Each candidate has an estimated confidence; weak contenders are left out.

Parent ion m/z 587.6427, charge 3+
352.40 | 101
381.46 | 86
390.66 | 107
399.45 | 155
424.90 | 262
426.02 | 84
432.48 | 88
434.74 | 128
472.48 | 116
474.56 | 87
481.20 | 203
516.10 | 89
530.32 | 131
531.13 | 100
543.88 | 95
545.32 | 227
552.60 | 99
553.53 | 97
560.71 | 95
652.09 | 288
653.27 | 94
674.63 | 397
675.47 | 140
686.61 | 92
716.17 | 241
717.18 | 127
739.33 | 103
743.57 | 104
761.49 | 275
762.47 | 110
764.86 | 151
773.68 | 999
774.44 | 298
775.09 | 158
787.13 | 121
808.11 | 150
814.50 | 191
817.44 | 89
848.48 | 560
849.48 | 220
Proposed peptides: {"SQDKLNQVSSEIREK": "high"}
Formula: C72H125N23O28 | Monoisotopic mass: 1759.9064 Da | Precursor error: -0.1 ppm | Matched intensity: 60% | Backbone bonds with an ion: 9 of 14 | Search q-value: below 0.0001 | Protein: Very-long-chain 3-oxoacyl-CoA reductase (HSD17B12, F6RBM0) | Stretches of unproven order: S1-Q2, L5-Q7, I12-E14
Labelled peaks: 545.32 -> y4 | 674.63 -> y5 | 761.49 -> y6 | 381.46 -> y6^2 | 848.48 -> y7 | 424.90 -> y7^2 | 474.56 -> y8^2 | 652.09 -> y11^2 | 716.17 -> y12^2 | 773.68 -> y13^2 | 814.50 -> b7 | 808.11 -> b14^2 | 743.57 -> b13^2 or y6-H2O | 675.47 -> y5 iso1 | 762.47 -> y6 iso1 | 849.48 -> y7 iso1

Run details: The sample material stems from Bos taurus. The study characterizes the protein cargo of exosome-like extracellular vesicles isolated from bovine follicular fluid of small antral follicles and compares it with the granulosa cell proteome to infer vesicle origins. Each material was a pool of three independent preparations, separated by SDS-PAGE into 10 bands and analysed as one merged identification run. The peptides come from proteins digested with trypsin. Source instrument: LTQ Orbitrap Velos. Fragments were measured at unit resolution, so match them within 0.5 m/z.